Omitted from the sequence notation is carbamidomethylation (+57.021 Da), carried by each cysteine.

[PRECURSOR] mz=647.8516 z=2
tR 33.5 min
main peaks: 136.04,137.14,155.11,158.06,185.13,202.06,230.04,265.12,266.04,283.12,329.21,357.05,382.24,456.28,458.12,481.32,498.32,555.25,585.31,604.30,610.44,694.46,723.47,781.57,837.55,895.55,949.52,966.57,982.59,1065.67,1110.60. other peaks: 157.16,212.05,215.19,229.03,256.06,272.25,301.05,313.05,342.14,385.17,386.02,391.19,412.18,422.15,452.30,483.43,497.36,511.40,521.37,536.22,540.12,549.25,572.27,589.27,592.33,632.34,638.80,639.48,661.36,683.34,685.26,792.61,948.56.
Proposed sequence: SPQSNSPVLLSR(+10)
Confidence in the match: 99%
Mods: a heavy SILAC label on R12
Calculated monoisotopic mass: 1293.6916 Da
Mass error: -2.3 ppm
Intensity explained: 28%
Cleavages seen: 9 of 11
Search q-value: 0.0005
From protein: Abasic site processing protein HMCES (HMCES, Q96FZ2)
Protein positions: 45-56
Neutral mass: 1293.689 Da
Order not shown by the fragments: P7-V8, S11-R12
Explained peaks:
mz,ion
157.16,a2
185.13,b2 or y1
272.25,y2
313.05,b3
382.24,b4-H2O
385.17,y3
481.32,y4-NH3
498.32,y4
604.30,y11^2
638.80,p-H2O^2
694.46,y6
781.57,y7
895.55,y8
982.59,y9
1110.60,y10

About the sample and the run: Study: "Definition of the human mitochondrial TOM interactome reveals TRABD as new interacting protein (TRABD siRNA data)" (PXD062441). The sample analysed here came from Homo sapiens. The study maps the human mitochondrial TOM complex interactome and identifies TRABD as a new interactor. In this dataset, HEK293 cells were treated with TRABD siRNA or non-targeting siRNA, SILAC labelled, and lysates were mixed to measure the effect of TRABD knockdown on the cellular proteome, in four biological replicates with a label switch. The proteins were cleaved with trypsin. Spectra were recorded on Orbitrap Ascend using HCD fragmentation. Fragment tolerance: 0.5 m/z.